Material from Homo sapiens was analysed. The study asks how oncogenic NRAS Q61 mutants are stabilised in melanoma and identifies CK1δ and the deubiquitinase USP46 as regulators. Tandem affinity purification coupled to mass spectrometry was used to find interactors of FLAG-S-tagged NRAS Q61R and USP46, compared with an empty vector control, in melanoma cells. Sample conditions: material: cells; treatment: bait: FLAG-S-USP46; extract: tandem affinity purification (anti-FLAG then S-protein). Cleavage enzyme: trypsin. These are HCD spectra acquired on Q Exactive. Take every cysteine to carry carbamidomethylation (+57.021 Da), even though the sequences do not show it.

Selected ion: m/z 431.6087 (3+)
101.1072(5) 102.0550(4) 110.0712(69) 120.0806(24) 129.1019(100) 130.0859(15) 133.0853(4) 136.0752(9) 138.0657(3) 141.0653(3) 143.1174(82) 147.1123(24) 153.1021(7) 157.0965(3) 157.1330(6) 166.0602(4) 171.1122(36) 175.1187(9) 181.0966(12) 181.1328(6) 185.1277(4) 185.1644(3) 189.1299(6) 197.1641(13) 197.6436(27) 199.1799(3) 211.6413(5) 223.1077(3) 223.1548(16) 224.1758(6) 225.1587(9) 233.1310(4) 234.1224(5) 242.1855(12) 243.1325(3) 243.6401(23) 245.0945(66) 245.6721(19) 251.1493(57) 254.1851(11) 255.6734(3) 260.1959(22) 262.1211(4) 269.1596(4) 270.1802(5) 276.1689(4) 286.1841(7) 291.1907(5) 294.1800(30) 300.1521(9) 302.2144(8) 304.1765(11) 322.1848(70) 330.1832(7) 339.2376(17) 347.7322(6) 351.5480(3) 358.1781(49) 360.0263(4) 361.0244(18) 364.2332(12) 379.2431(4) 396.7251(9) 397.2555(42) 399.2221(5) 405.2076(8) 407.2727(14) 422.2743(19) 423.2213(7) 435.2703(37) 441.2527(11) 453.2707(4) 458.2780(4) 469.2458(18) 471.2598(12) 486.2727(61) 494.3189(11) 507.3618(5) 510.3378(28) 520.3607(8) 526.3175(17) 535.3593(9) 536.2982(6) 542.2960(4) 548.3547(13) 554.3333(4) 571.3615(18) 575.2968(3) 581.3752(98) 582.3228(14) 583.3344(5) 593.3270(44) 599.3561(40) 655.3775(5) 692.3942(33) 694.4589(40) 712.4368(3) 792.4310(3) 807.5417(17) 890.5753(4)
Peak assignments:
147.11	y1
260.20	y2
397.26	y3
510.34	y4
255.67	y4++
581.38	y5
291.19	y5++
694.46	y6
347.73	y6++
807.54	y7
526.32	y9++
242.19	b2
339.24	b3
486.27	b4
243.64	b4++
599.36	b5
712.44	b6
129.10	y1-H2O
130.09	y1-NH3
379.24	y3-H2O
890.58	y8-CH4SO
494.32	y9-CH4SO++
224.18	b2-H2O
225.16	b2-NH3
422.27	b4-CH4SO
469.25	b4-NH3
535.36	b5-CH4SO
101.11	a1
458.28	a4
571.36	a5
322.18	int(ALH)
358.18	int(LPM(ox))
364.23	int(LHL)
435.27	int(LALH)
471.26	int(LPM(ox)I)
542.30	int(PM(ox)ILA)
655.38	int(PM(ox)ILAL)
110.07	imm H
Leading candidate: KLPM(ox)ILALHLK
Assignment confidence: high
PTMs: oxidation on M4
Calculated mass: 1291.8050 Da
Mass error: -0.6 ppm
Intensity explained: 55%
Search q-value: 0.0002
Observed mass: 1291.804 Da
Order taken from the database: K1-L2